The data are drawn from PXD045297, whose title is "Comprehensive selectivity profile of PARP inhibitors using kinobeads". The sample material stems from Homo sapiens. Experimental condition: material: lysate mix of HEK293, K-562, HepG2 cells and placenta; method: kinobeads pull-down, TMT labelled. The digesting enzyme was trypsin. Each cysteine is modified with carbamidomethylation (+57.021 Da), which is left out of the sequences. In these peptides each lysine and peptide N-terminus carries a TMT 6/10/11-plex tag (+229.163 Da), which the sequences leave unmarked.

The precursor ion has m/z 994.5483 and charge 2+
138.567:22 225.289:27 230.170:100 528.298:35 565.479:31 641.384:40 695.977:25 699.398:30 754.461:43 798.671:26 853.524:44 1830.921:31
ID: PSNLLVNENCELK, 0.90
PTMs: only the fixed ones
Formula: C80[13C]8H148N20[15N]2O27S
Precursor error: +0.3 ppm
Source protein: Mitogen-activated protein kinase 7 (MAPK7, Q13164)
Position in protein: 185-197
Order not shown by the fragments: P1-N3, N7-K13
What each peak is:
230.17 → whole tag
528.30 → b(3)
641.38 → b(4)
754.46 → b(5)
853.52 → b(6)